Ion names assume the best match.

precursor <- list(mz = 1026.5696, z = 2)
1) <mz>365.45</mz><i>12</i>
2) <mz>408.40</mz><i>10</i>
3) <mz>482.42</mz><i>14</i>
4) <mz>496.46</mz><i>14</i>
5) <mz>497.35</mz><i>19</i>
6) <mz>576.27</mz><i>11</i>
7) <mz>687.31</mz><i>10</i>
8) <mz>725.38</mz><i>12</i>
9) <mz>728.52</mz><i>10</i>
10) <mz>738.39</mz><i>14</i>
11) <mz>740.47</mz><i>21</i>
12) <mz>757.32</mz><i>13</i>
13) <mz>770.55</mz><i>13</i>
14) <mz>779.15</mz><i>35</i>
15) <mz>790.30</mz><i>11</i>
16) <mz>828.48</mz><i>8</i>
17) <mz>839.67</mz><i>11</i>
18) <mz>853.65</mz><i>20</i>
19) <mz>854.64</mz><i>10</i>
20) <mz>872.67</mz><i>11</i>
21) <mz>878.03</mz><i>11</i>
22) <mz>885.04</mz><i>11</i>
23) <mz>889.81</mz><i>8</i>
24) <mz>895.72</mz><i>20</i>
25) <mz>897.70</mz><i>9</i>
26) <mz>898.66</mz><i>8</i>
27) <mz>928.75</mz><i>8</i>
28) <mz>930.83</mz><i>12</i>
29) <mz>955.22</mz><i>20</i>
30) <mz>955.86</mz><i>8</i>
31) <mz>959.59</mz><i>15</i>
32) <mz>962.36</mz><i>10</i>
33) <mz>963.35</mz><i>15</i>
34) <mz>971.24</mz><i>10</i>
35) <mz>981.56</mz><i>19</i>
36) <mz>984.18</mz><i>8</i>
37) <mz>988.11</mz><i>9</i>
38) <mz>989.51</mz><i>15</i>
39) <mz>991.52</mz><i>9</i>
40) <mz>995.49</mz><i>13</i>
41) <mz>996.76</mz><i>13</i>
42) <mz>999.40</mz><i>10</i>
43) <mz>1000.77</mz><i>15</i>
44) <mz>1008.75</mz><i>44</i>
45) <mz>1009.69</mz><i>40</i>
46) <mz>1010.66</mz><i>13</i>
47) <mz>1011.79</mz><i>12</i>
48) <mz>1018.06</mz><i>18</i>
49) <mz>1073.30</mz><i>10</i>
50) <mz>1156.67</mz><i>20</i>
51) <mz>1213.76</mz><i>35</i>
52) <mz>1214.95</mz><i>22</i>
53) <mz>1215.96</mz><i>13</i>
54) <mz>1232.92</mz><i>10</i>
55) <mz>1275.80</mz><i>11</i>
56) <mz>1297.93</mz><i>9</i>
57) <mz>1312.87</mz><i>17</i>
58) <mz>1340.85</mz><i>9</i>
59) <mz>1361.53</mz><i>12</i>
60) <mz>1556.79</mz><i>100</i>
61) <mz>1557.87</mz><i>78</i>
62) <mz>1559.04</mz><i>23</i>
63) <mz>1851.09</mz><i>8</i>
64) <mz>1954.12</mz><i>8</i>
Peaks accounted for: 895.72: y9, 1009.69: y10, 1156.67: y11, 1213.76: y12, 1312.87: y13, 1556.79: y15, 779.15: y15^2, 496.46: b5, 740.47: b7, 839.67: b8, 1010.66: y10+i, 1214.95: y12+i, 1557.87: y15+i
Call: LPTLAPFVGFNPLQNPAAGK (prob. 90%)
Modified residues: none
Elemental formula: C97H150N24O25
Calculated monoisotopic mass: 2051.1204 Da
Share of listed intensity explained: 40%
Protein match: Polycomb group protein Psc (Psc, P35820)
Protein positions: 1316-1335

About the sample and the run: Species: Drosophila melanogaster. Sample details: material: embryo nuclear extract; time: 12 to 24 h embryos; treatment: bait Ez and jing (split-tag); genotype: split-tag transgenic line; method: split-tag affinity purification. Digestion protease: trypsin. The data were collected using CID fragmentation. Fragment masses are of low resolution, good to about 0.5 m/z.